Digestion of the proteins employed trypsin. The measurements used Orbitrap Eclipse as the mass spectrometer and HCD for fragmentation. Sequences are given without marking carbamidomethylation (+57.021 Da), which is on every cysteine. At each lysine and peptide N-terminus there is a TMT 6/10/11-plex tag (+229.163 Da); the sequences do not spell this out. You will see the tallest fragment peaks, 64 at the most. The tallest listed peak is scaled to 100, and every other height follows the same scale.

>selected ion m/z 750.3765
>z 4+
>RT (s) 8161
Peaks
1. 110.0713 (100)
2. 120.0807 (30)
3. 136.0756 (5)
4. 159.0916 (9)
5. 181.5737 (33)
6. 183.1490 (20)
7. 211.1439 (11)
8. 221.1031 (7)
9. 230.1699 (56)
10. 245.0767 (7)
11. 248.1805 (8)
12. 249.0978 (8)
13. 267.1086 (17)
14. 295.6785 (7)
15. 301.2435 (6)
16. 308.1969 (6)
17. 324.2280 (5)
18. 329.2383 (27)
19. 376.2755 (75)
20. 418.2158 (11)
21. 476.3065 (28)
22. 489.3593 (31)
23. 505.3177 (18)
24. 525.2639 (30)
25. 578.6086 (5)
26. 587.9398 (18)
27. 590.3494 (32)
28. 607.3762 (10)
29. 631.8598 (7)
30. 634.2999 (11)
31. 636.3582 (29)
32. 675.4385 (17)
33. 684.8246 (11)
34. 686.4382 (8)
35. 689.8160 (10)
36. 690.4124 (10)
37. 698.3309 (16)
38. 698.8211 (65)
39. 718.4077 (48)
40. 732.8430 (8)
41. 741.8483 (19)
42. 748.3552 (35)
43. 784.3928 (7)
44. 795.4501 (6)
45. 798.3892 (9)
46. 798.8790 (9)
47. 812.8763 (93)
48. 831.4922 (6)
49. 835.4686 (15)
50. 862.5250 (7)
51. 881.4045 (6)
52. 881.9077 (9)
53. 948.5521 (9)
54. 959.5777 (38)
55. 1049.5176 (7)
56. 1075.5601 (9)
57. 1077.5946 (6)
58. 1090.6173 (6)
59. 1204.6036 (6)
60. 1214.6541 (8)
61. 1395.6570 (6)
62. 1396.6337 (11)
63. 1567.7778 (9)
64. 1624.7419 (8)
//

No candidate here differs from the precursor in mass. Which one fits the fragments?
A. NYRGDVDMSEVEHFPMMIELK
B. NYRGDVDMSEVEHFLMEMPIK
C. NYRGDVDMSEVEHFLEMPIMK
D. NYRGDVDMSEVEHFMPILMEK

Final answer: D, NYRGDVDMSEVEHFMPILMEK.

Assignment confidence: 99%
Assignments: [(110.0713, "H immonium"), (120.0807, "F immonium"), (136.0756, "Y immonium"), (183.1490, "internal PI-28"), (211.1439, "internal PI"), (230.1699, "tag ion"), (249.0978, "internal EH-18"), (267.1086, "internal EH"), (324.2280, "internal PIL"), (376.2755, "y1"), (418.2158, "b5^2"), (505.3177, "y2"), (525.2639, "b7^2"), (587.9398, "b13^3"), (634.2999, "b9^2"), (636.3582, "y3"), (689.8160, "b10-18^2"), (698.8211, "b10^2"), (748.3552, "b11^2"), (812.8763, "b12^2"), (862.5250, "y5"), (881.4045, "b13^2"), (881.9077, "b13^2 M+1"), (959.5777, "y6"), (1049.5176, "b7"), (1090.6173, "y7"), (1396.6337, "b10"), (1624.7419, "b12")]